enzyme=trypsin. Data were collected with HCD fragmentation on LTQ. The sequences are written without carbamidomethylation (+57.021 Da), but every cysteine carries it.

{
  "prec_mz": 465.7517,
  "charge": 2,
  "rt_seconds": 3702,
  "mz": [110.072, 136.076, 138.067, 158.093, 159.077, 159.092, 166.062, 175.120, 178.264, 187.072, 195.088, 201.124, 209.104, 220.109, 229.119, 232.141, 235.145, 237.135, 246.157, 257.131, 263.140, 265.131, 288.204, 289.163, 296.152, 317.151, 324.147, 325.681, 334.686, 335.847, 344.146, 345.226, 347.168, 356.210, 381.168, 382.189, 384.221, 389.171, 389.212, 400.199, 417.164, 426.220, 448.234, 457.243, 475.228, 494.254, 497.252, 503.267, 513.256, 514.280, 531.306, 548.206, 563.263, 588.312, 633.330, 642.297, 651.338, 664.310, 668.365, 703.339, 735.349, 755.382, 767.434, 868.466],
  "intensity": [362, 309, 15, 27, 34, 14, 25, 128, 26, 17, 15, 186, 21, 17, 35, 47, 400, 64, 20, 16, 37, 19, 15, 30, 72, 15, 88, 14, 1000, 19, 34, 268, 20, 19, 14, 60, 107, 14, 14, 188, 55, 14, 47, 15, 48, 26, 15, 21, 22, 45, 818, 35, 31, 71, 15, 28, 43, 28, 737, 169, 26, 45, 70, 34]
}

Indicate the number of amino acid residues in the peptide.
Peptide length = 7 residues.

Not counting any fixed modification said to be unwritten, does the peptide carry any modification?
No.

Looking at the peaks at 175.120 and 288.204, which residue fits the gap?
Observed difference: 113.084. Matching residue: leucine or isoleucine (L/I). Residue mass: 113.084.

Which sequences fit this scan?
* YVHWGIR: 0.99

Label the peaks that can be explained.
y5(2+) (334.686), y4 (531.306), y5 (668.365), a2 (235.145), imm(H) (110.072), imm(Y) (136.076), y3 (345.226), b3 (400.199), y1 (175.120), y6(2+) (384.221), int HW (324.147), int HW-28 (296.152), y6 (767.434), int VH (237.135), b3-18 (382.189), y4-17 (514.280), y5-17 (651.338), b2 (263.140), y1-17 (158.093), int HWGI (494.254), precursor-17(2+) (457.243), y2 (288.204), int HWG (381.168), imm(W) (159.092)

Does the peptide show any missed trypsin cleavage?
It has none.

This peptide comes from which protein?
Transketolase (tkt, Q2K4I5), residues 391 to 397.

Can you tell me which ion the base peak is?
The ion at m/z 334.686 is y5(2+), corresponding to the last 5 residues (HWGIR), charge 2+.